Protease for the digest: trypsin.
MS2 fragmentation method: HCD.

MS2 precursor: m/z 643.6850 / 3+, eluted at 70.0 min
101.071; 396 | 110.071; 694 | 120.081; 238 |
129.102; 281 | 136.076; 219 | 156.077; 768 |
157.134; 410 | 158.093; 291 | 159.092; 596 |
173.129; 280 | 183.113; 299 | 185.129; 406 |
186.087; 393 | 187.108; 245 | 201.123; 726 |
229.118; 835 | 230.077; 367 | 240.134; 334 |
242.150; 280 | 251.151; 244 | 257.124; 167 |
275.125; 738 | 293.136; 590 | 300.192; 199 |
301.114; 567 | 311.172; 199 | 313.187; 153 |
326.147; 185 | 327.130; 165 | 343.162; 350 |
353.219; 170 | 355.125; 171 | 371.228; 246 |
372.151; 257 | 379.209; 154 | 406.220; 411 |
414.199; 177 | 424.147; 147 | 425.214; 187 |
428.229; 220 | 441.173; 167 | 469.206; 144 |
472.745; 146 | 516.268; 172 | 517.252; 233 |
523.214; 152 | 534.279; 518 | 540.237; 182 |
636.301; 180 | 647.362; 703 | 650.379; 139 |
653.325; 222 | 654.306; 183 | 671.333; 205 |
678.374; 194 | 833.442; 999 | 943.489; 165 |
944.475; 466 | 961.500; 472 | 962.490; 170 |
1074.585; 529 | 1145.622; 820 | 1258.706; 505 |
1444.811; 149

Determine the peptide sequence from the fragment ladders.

A precursor at m/z 643.6850 with charge 3+ means a neutral mass of 1928.033 Da.

Stepping through the y ions from the C-terminus, beginning from water plus a proton (19.018):
y1 156.077: +137.059 = H
y2 293.136: +137.059 = H
y3 406.220: +113.084 = L/I
y4 534.279: +128.059 = Q
y5 647.362: +113.083 = L/I
y6 833.442: +186.080 = W
y7 961.500: +128.058 = Q
y8 1074.585: +113.085 = L/I
y9 1145.622: +71.037 = A
y10 1258.706: +113.084 = L/I
y12 1444.811: +186.105 = perhaps S + V (order unknown)
Intact peptide (MH+) less the final y ion: 484.23 = a stretch of undetermined residues

For the b series, read from the N-terminus and start from a proton (1.007):
b2 229.118: +228.111 = perhaps D + L/I, or E + V, or M + P (order unknown)
b3 343.162: +114.044 = N
b4 414.199: +71.037 = A
b ion 671.333: +257.134 = perhaps A + W, or E + K, or R + T (order unknown)

The complement of y 1444.811 lies 71.04 from b 414.199: A

Reading, N- to C-terminus: [228.111]NAA[186.105]LALQWLQLHH (unresolved stretches are given as masses). L stands for leucine or isoleucine, which have the same mass.

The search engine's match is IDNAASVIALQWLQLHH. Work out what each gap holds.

- ID: calculated 228.111, observed 228.111
- SV: calculated 186.100, observed 186.105
The whole peptide comes to 1928.027 Da, against 1928.033 measured.

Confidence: firm
Peak identities: 833.442 y6 | 229.118 b2 | 1145.622 y9 | 156.077 y1 | 275.125 y2-H2O | 201.123 a2 | 647.362 y5 | 110.071 imm(H) | 159.092 imm(W) | 293.136 y2 | 301.114 int(DNA) | 1074.585 y8 | 534.279 y4 | 1258.706 y10 | 961.500 y7 | 944.475 y7-NH3 | 406.220 y3 | 157.134 int(IA-CO) | 185.129 int(IA) | 101.071 imm(Q) | 186.087 int(NA) | 230.077 int(DN) | 343.162 b3 | 158.093 int(NA-CO) | 242.150 int(LQ) | 372.151 int(DNAA) | 371.228 int(ASVI) | 187.108 int(SV) | 251.151 int(LH) | 517.252 y4-NH3 | 653.325 b7-H2O | 428.229 int(LQW) | 671.333 b7 | 300.192 int(SVI) | 654.306 b7-NH3 | 414.199 b4 | 516.268 y4-H2O | 257.124 int(NAA) | 379.209 int(QLH) | 313.187 int(ALQ) | 1444.811 y12 | 472.745 y7-NH3++